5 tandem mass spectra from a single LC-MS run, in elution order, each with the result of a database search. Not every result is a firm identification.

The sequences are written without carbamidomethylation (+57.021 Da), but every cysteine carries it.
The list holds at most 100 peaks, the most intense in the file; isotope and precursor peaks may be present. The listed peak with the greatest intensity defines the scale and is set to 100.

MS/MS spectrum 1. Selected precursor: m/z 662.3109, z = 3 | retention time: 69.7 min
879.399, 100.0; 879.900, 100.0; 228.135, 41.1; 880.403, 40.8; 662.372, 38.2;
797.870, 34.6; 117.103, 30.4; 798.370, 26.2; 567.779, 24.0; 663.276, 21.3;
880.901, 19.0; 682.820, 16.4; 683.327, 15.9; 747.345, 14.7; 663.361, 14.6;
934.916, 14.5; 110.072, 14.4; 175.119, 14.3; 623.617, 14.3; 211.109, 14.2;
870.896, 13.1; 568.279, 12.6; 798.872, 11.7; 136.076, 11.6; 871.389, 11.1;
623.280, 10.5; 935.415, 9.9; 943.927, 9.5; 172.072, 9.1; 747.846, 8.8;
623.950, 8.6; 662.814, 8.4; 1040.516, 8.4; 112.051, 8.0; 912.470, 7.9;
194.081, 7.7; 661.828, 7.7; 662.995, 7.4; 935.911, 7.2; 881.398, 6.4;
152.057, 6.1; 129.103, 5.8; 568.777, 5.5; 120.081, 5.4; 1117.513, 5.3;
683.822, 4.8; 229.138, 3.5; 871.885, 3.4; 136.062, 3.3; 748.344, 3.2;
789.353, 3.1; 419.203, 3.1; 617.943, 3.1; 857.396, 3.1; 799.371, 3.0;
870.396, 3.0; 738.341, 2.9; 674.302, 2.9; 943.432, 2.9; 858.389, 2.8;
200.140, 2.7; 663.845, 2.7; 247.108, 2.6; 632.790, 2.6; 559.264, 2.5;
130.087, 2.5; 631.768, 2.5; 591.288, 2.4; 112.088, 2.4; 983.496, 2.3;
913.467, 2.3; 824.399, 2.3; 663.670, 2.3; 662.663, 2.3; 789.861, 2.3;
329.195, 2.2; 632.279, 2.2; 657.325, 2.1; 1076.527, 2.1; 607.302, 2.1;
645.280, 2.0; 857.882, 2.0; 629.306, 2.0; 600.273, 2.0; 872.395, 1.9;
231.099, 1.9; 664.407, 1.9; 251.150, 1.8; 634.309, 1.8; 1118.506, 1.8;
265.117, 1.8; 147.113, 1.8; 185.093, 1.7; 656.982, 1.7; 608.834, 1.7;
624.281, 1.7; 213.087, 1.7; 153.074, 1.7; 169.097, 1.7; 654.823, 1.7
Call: VQYTETEPYHNYRER
How sure: confident
Calculated mass: 1983.9075 Da
Explained peaks:
y1: 175.12
y8 2+: 567.78
y10 2+: 682.82
y11 2+: 747.35
y12 2+: 797.87
y13 2+: 879.40
y14 2+: 943.43
b2: 228.14
y6-NH3: 857.40
y8-NH3: 1117.51
y8-NH3 2+: 559.26
y11-H2O 2+: 738.34
y12-NH3 2+: 789.35
y13-H2O 2+: 870.40
y13-NH3 2+: 870.90
y14-NH3 2+: 934.92
b2-NH3: 211.11
a2: 200.14
TE-H2O internal: 213.09
TE internal: 231.10
YT-H2O internal: 247.11
YT internal: 265.12
H immonium: 110.07
R-NH3 immonium: 112.09
Y immonium: 136.08
b2 M+1: 229.14
y8 2+ M+1: 568.28
y8 2+ M+2: 568.78
y10 2+ M+1: 683.33
y11 2+ M+1: 747.85
y11 2+ M+2: 748.34
y12-NH3 2+ M+1: 789.86
y12 2+ M+1: 798.37
y12 2+ M+2: 798.87
y12 2+ M+3: 799.37
y13 2+ M+1: 879.90
y13 2+ M+2: 880.40
y13 2+ M+3: 880.90
y14-NH3 2+ M+1: 935.42
y14-NH3 2+ M+2: 935.91

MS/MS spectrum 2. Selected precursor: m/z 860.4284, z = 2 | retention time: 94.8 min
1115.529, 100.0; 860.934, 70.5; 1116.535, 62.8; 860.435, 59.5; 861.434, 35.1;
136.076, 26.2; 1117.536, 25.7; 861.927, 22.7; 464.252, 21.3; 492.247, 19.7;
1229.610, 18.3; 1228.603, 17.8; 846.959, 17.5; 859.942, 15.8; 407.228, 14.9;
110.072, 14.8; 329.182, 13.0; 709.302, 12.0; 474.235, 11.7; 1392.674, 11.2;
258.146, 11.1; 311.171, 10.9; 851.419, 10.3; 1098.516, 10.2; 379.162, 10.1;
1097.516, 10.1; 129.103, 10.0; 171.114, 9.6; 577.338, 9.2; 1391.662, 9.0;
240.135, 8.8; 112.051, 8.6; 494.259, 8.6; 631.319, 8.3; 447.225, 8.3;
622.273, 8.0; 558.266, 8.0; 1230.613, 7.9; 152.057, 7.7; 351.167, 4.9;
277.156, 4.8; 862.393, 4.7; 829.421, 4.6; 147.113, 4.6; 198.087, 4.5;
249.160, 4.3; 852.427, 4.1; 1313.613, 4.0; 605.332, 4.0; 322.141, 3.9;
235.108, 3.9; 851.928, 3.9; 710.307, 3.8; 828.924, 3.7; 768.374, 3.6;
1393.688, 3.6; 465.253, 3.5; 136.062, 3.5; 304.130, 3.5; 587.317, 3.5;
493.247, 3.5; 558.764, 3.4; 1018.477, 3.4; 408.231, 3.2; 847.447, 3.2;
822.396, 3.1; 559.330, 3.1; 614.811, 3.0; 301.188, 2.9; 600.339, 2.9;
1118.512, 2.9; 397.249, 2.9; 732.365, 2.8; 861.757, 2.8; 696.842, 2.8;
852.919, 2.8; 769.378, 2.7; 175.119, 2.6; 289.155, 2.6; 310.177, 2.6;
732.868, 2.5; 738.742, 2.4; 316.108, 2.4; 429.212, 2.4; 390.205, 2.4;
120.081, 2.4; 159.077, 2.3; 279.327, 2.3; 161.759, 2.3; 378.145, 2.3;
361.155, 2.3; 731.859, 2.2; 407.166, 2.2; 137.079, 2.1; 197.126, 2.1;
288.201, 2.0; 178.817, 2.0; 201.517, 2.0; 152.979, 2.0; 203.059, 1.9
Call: LGSAYLPSYHHSPYK
How sure: confident
Calculated mass: 1718.8417 Da
Explained peaks:
y1: 147.11
y2: 310.18
y3: 407.23
y4: 494.26
y5: 631.32
y6: 768.37
y8: 1018.48
y9: 1115.53
y9 2+: 558.27
y10: 1228.60
y10 2+: 614.81
y11: 1391.66
y12 2+: 731.86
b2: 171.11
b3: 258.15
b4: 329.18
b5: 492.25
b6: 605.33
b12: 1313.61
y1-H2O: 129.10
y3-NH3: 390.21
y9-H2O: 1097.52
y9-NH3: 1098.52
b3-H2O: 240.14
b4-H2O: 311.17
b5-H2O: 474.24
b6-H2O: 587.32
b13-H2O: 1392.67
b13-H2O 2+: 696.84
a4: 301.19
a5: 464.25
a6: 577.34
prec-H2O 2+: 851.42
SA internal: 159.08
AY internal: 235.11
YL-CO internal: 249.16
YL internal: 277.16
SAY-H2O internal: 304.13
SAY internal: 322.14
GSAY internal: 379.16
PSYHH internal: 622.27
PSYHHS internal: 709.30
H immonium: 110.07
Y immonium: 136.08
Y immonium M+1: 137.08
y3 M+1: 408.23
a5 M+1: 465.25
b5 M+1: 493.25
y9 2+ M+1: 558.76
PSYHHS internal M+1: 710.31
y12 2+ M+1: 732.37
y12 2+ M+2: 732.87
y6 M+1: 769.38
prec-H2O 2+ M+1: 851.93
prec-H2O 2+ M+2: 852.43
y9 M+1: 1116.54
y9 M+2: 1117.54
y10 M+1: 1229.61
y10 M+2: 1230.61
b13-H2O M+1: 1393.69

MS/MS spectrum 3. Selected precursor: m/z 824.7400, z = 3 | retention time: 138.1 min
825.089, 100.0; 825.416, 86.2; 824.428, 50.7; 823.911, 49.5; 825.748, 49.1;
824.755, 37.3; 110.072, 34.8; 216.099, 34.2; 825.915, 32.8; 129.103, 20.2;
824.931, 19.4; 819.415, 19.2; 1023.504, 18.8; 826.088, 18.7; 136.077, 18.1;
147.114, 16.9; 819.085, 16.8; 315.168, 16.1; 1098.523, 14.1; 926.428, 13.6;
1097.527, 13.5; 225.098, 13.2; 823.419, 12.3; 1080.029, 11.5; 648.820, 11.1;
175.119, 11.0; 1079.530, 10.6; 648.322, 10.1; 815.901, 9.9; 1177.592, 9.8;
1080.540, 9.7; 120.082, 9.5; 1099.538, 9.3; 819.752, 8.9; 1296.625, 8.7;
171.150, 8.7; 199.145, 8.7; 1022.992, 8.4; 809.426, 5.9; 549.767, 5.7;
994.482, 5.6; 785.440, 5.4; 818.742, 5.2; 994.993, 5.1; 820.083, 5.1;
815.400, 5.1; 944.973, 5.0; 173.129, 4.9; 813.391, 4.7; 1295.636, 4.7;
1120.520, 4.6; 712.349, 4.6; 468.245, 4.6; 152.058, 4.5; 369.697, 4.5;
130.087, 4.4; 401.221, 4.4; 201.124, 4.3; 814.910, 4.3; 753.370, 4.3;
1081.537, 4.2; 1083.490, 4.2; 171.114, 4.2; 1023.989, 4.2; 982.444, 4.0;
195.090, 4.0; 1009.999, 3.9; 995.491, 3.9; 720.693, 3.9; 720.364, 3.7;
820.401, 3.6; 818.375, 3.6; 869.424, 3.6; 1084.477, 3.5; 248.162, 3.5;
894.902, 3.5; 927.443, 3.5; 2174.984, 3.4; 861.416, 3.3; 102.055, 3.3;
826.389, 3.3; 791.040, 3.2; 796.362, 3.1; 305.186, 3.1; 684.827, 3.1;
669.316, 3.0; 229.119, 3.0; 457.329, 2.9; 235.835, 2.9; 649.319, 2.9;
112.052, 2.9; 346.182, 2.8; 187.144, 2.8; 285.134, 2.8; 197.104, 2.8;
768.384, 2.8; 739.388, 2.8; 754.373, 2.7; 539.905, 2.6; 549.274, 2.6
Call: TNVLGHLQ(deam)QGGAPTPFDRNYGTK
How sure: tentative
Other contenders: TNVLGHLQQ(deam)GGAPTPFDRNYGTK (tentative)
Explained peaks for the first candidate:
y1: 147.11
y2: 248.16
y3: 305.19
y4: 468.25
y6 2+: 369.70
y9: 1097.53
y9 2+: 549.27
y11: 1295.64
y11 2+: 648.32
y13 2+: 712.35
y16 2+: 869.42
y18 2+: 994.48
y19 2+: 1022.99
y20 2+: 1079.53
b2: 216.10
b3: 315.17
b12: 1177.59
y1-H2O: 129.10
y1-NH3: 130.09
y6-H2O: 720.36
prec-H2O 3+: 818.74
prec-NH3 3+: 819.09
LG internal: 171.11
H immonium: 110.07
F immonium: 120.08
Y immonium: 136.08
y11 2+ M+1: 648.82
y11 2+ M+2: 649.32
prec-NH3 3+ M+1: 819.42
prec-NH3 3+ M+2: 819.75
prec-NH3 3+ M+3: 820.08
y20 2+ M+1: 1080.03
y20 2+ M+2: 1080.54
y9 M+1: 1098.52

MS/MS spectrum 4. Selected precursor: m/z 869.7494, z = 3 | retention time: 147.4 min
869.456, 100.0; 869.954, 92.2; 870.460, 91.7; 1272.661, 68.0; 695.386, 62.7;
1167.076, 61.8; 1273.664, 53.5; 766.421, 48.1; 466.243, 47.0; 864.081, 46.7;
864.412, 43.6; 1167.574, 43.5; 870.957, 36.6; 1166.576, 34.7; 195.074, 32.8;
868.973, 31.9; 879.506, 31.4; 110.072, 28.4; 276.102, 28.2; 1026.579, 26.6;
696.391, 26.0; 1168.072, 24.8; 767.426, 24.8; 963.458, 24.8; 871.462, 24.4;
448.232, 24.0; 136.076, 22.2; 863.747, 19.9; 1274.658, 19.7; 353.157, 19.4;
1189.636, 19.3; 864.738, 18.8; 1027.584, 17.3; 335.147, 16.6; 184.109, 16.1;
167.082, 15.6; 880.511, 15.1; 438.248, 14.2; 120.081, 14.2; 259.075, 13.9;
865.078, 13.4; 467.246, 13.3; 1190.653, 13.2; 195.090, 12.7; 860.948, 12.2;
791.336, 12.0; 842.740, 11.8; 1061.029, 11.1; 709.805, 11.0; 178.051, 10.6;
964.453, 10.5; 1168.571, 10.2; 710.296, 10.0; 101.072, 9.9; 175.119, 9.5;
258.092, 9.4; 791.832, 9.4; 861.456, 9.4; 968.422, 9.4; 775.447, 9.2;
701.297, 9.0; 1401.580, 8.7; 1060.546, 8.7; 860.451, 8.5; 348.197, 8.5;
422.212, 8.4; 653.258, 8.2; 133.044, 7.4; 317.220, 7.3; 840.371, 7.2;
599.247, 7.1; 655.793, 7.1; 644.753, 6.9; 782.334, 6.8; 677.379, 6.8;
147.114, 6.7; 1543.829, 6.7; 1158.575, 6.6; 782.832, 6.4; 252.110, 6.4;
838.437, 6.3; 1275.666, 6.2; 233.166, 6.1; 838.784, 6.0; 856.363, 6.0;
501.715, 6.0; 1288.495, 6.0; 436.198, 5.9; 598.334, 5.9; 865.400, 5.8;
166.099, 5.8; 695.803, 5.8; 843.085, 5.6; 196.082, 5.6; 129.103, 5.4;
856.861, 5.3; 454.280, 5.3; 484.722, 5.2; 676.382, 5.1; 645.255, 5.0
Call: QM(ox)PDNRVQCCLYFIAPSGHGLK
How sure: confident
Calculated mass: 2606.2192 Da
Explained peaks:
y1: 147.11
y3: 317.22
y4: 454.28
y6: 598.33
y7: 695.39
y7 2+: 348.20
y8: 766.42
y9: 879.51
y10: 1026.58
y11: 1189.64
y20 2+: 1166.58
b2: 276.10
b10 2+: 653.26
b11 2+: 709.81
b12 2+: 791.34
y1-H2O: 129.10
y7-H2O: 677.38
b2-H2O: 258.09
b2-NH3: 259.08
b7-NH3: 840.37
b8-NH3: 968.42
b8-NH3 2+: 484.72
b10-NH3: 1288.50
b10-NH3 2+: 644.75
b11-NH3: 1401.58
b11-NH3 2+: 701.30
b12-H2O 2+: 782.33
b13-NH3 2+: 856.36
a1: 101.07
prec-H2O 3+: 863.75
prec-NH3 3+: 864.08
GH internal: 195.09
GHG internal: 252.11
PSGHG internal: 436.20
H immonium: 110.07
F immonium: 120.08
C(cam) immonium: 133.04
Y immonium: 136.08
b10-NH3 2+ M+1: 645.26
y7 M+1: 696.39
y8 M+1: 767.43
b12-H2O 2+ M+1: 782.83
b12 2+ M+1: 791.83
b13-NH3 2+ M+1: 856.86
prec-NH3 3+ M+1: 864.41
y9 M+1: 880.51
y10 M+1: 1027.58
y20 2+ M+1: 1167.08
y20 2+ M+2: 1167.57
y20 2+ M+3: 1168.07

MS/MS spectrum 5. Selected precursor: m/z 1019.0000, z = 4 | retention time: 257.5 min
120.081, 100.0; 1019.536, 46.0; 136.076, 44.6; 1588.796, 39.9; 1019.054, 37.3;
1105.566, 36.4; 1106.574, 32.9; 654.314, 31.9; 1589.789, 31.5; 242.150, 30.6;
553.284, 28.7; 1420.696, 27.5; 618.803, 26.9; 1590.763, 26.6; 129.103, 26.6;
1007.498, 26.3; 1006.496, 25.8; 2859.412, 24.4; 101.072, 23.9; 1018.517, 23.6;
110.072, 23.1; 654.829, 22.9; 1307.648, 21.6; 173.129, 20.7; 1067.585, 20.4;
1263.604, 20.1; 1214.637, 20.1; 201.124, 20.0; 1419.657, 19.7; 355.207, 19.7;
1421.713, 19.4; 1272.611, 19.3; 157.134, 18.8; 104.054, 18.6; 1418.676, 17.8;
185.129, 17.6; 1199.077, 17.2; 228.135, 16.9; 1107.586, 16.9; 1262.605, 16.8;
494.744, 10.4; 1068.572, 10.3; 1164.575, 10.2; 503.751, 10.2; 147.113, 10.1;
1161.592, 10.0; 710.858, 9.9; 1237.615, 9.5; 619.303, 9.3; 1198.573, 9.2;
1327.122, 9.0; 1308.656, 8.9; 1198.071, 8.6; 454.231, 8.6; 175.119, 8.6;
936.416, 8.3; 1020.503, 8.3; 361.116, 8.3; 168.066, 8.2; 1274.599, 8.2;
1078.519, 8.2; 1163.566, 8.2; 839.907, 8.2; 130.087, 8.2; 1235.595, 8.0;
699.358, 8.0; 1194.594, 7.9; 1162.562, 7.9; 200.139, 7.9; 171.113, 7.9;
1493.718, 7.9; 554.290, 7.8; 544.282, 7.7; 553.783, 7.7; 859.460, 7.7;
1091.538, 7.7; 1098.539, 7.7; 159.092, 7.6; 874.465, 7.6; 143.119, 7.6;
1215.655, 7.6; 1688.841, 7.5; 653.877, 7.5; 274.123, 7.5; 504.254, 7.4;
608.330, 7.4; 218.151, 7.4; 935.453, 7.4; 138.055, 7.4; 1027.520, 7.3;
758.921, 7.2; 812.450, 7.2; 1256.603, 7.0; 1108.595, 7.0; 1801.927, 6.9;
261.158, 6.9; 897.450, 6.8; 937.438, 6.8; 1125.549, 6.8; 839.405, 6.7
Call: TDLRFQSSAVMALQEACEAYLVGLFEDTNLCAIHAK at M+1
How sure: leaning
Other contenders: TDLRFQSSAVMALQ(deam)EACEAYLVGLFEDTNLCAIHAK (doubtful)
Explained peaks for the first candidate:
y1: 147.11
y2: 218.15
y3: 355.21
y6: 699.36
y7: 812.45
y9: 1027.52
y12: 1418.68
y14: 1588.80
y20 2+: 1162.56
y21 2+: 1198.07
y22 2+: 1262.61
b8: 935.45
b9: 1006.50
b9 2+: 503.75
b10: 1105.57
b10 2+: 553.28
b11 2+: 618.80
b12: 1307.65
b12 2+: 654.31
b13 2+: 710.86
b15 2+: 839.41
y1-H2O: 129.10
y1-NH3: 130.09
y2-H2O: 200.14
y2-NH3: 201.12
y10-NH3: 1125.55
b9-H2O 2+: 494.74
b10-H2O 2+: 544.28
AV-CO internal: 143.12
AL-CO internal: 157.13
AV internal: 171.11
AL internal: 185.13
NL internal: 228.14
LQ internal: 242.15
LF internal: 261.16
LC internal: 274.12
EAC internal: 361.12
Q immonium: 101.07
M immonium: 104.05
H immonium: 110.07
F immonium: 120.08
Y immonium: 136.08
b9 2+ M+1: 504.25
b10 2+ M+1: 553.78
b11 2+ M+1: 619.30
b15 2+ M+1: 839.91
b9 M+1: 1007.50
b10 M+1: 1106.57
b10 M+2: 1107.59
b10 M+3: 1108.60
y21 2+ M+1: 1198.57
y21 2+ M+2: 1199.08
b12 M+1: 1308.66
y14 M+1: 1589.79

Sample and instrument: Sample source (organism): Homo sapiens. Experimental condition: material: cells; extract: HLA class I bound peptides (immunoprecipitation); fraction: SCX fraction 3. Fragmented by HCD.